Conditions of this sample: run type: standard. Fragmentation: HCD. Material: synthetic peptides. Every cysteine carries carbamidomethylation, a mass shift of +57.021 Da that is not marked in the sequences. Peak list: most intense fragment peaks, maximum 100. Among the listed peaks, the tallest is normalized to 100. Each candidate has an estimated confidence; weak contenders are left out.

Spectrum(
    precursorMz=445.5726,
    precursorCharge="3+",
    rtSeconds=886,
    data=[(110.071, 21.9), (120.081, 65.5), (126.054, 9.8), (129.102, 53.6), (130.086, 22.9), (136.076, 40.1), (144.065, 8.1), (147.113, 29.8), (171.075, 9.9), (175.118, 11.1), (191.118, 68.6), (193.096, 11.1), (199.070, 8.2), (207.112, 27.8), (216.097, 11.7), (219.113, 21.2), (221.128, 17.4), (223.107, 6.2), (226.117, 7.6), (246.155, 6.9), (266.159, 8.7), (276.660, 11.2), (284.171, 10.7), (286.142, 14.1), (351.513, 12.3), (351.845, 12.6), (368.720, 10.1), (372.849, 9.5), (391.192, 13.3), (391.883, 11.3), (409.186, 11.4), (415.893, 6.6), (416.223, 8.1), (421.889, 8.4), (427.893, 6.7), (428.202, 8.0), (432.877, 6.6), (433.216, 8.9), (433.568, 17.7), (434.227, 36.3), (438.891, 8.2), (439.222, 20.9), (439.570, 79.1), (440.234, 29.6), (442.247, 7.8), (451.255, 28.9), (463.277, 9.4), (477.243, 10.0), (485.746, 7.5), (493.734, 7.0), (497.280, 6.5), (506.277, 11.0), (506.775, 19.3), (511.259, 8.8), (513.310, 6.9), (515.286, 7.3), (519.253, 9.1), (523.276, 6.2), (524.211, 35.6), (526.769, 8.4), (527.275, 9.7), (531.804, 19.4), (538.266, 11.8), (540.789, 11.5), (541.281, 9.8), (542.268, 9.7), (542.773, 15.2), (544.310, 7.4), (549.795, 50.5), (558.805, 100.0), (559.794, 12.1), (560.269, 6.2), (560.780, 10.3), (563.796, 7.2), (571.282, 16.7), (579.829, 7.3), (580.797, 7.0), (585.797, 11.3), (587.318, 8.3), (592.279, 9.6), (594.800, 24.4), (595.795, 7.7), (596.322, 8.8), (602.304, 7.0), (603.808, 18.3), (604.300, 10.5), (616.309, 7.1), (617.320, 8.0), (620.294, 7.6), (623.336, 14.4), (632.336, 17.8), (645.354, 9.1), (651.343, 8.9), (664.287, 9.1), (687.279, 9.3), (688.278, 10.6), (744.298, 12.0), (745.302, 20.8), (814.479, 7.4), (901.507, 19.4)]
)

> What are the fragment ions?
558.805 is y10++; 439.570 is precursor-H2O+++; 191.118 is a2; 120.081 is immonium F; 129.102 is y1-H2O; 549.795 is y10-H2O++; 147.113 is y1; 451.255 is y8++; 594.800 is b11++; 130.086 is y1-NH3; 110.071 is immonium H; 219.113 is b2; 901.507 is y8; 506.775 is y9-NH3++; 632.336 is y11++; 623.336 is y11-H2O++; 216.097 is internal SQ; 585.797 is b11-H2O++; 506.277 is y9-H2O++; 284.171 is y2; 266.159 is y2-H2O; 442.247 is y8-H2O++; 814.479 is y7; 515.286 is y9++; 513.310 is y4

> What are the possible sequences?
AFSQSSTLTKHK
Certainty: confident

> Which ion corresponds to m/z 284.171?
Ion y2 is the peak at m/z 284.171: the last 2 residues (HK), charge 1+.

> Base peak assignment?
The m/z 558.805 peak is y10++, meaning the last 10 residues (SQSSTLTKHK), charge 2+.